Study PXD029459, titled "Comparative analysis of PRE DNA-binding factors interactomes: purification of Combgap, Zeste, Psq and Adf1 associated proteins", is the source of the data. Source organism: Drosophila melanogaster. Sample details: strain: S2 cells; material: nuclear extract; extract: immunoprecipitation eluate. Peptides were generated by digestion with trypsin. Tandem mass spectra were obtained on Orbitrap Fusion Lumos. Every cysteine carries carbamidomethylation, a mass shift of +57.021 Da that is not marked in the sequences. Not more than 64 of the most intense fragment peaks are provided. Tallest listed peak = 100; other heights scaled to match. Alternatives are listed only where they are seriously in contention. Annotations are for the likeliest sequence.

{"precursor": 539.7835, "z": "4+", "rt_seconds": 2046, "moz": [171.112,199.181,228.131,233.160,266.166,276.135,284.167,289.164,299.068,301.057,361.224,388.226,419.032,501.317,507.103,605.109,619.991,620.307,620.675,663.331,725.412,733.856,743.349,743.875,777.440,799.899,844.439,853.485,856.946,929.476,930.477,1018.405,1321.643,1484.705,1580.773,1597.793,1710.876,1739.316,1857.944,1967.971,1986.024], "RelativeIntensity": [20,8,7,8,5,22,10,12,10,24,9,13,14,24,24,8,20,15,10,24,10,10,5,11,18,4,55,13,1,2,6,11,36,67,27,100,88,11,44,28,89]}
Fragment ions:
m/z 284.167: y2 +HK
m/z 1321.643: y11
m/z 1484.705: y12 +Y
m/z 1597.793: y13 +L
m/z 1710.876: y14 +I
m/z 1857.944: y15 +F
m/z 929.476: y15++
m/z 619.991: y15+++
m/z 1986.024: y17 +GA
m/z 171.112: b2 +AV
m/z 228.131: b3 +G
m/z 733.856: y12-H2O++
m/z 1580.773: y13-NH3
m/z 1967.971: y17-H2O
m/z 276.135: internal GAF
Leading candidate: AVGAFILYHDKENETAIHK - fairly high, 90%
Modifications: none
Chemical formula: C98H150N26O29
Monoisotopic mass: 2155.1062 Da
Precursor mass error: -0.6 ppm
Bond coverage: 8 of 18
Organism: Drosophila melanogaster
Neutral mass: 2155.105 Da